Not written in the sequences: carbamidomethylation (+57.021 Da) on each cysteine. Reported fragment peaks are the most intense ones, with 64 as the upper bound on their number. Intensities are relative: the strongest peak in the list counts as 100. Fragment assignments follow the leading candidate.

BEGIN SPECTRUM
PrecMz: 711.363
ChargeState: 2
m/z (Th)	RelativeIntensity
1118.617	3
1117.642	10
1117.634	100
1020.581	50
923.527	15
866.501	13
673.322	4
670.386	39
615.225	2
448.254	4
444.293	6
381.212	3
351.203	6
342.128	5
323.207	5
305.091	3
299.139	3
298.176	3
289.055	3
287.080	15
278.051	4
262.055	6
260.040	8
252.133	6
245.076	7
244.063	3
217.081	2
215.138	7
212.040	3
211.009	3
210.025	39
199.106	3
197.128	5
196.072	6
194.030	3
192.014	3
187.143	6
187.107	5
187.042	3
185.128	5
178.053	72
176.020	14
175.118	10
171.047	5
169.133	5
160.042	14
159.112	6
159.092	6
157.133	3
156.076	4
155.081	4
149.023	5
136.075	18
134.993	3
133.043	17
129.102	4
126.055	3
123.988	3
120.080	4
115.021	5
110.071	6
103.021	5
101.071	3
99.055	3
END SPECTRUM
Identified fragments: {"y1": 175.118, "y4": 444.293, "y6": 670.386, "y8": 866.501, "y9": 923.527, "y10": 1020.581, "y11": 1117.634, "b3": 305.091, "b3-H2O": 287.080, "PPG internal": 252.133, "PGPV internal": 351.203, "PPGPV internal": 448.254, "C(cam) immonium": 133.043}
Potential peptides:
1) GSCPPGPVPEGVIR (99%)
Bond coverage: 7 of 13; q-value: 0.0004; Source protein: Glutathione S-transferase omega-2 (Gsto2, Q8K2Q2); Observed mass: 1420.711 Da

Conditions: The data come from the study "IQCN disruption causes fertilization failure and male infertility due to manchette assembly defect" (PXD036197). organism=Mus musculus. Sample conditions: strain: C57BL/6J; material: testis; time: 8 weeks of age; extract: calmodulin immunoprecipitation eluate. Protease: trypsin. Acquisition instrument: Q Exactive HF. Fragment m/z values are singly charged equivalents where a charge could be assigned, and as recorded otherwise.